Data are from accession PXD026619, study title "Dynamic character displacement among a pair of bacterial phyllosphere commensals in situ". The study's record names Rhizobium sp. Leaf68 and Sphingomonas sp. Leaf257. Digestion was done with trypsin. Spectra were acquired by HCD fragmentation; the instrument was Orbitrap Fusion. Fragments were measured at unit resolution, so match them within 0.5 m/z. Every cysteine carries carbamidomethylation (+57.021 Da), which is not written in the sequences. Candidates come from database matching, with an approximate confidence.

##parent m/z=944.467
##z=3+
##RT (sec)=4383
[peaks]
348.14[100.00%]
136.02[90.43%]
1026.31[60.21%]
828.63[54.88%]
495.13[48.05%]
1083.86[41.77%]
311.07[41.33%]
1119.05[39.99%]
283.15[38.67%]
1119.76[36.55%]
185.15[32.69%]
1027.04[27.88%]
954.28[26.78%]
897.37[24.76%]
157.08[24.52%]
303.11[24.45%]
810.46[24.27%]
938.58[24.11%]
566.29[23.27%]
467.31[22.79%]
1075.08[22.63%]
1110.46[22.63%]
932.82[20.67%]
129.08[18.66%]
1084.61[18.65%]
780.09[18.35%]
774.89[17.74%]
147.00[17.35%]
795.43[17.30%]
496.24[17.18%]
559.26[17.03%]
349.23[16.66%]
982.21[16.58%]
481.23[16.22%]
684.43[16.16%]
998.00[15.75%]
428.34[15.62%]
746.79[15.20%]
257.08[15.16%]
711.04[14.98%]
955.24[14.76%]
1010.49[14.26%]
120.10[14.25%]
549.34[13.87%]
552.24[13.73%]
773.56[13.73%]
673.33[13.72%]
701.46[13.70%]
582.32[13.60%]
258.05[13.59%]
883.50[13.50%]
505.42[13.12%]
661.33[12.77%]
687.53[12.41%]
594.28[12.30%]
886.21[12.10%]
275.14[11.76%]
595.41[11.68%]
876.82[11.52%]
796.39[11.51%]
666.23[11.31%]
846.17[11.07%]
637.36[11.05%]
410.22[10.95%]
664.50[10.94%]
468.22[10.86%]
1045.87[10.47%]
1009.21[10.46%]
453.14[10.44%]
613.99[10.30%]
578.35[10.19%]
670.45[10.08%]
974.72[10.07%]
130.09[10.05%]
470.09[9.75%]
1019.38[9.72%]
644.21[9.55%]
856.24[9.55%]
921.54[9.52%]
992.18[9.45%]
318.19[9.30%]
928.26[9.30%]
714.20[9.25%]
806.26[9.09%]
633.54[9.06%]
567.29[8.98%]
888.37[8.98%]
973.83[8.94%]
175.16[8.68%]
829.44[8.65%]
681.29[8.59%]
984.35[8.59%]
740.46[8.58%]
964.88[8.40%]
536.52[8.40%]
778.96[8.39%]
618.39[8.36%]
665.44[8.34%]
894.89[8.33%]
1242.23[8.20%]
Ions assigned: {"Imm-F": 120.10, "Imm-Y": 136.02, "y1": 147.00, "a2": 157.08, "b2": 185.15, "y2": 275.14, "b3": 348.14, "b4": 495.13, "b4 isotope": 496.24, "y5": 559.26, "b5": 594.28, "y6": 673.33, "b15^2 or y22^3": 746.79, "y7": 810.46, "y15^2 or y24^3": 828.63, "y16^2": 897.37, "y19^2": 998.00, "y9": 1010.49, "y20^2": 1026.31, "y21^2": 1083.86, "y22^2": 1119.76}
Peptide: ALYFVADGSGGHVFADTLAEHNANVQK (prob. 0.98)
PTMs: none
Molecular formula: C126H187N35O40
Share of listed intensity explained: 38%
Bond coverage: 14 of 26
Protein match: Endolytic murein transglycosylase (mltG, A0A7Y7QS83)
Location: 285-311
Measured neutral mass: 2830.379 Da
Order not fixed by the main ion series: A1-L2, S9-G11, H12-L18, A19-E20, A23-V25